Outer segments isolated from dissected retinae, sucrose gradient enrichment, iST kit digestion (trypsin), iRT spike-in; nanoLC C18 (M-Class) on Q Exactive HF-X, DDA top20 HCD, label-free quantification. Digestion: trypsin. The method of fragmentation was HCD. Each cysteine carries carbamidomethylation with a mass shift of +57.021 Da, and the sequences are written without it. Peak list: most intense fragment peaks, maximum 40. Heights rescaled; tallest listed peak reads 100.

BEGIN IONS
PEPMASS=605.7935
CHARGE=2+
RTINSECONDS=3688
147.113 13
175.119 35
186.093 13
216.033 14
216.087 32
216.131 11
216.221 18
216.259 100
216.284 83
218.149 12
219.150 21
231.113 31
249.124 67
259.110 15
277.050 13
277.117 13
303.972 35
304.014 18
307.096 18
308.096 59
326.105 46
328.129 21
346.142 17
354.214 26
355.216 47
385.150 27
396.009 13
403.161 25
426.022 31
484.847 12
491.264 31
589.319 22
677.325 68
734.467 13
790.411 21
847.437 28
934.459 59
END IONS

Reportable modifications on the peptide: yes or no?
No modifications to list.

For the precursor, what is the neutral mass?
It is 1209.572 Da, since (m/z − 1.00728) × 2 gives that value.

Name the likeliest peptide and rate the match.
EFSGLADCLAK, probability 99%

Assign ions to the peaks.
m/z 677.33: y6
m/z 249.12: a2
m/z 934.46: y9
m/z 491.26: y4
m/z 847.44: y8
m/z 403.16: b4-H2O
m/z 790.41: y7
m/z 346.14: b3-H2O
m/z 259.11: b2-H2O
m/z 277.12: b2
m/z 147.11: y1
m/z 218.15: y2

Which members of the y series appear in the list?
y1, y2, y4, y6, y7, y8 and y9.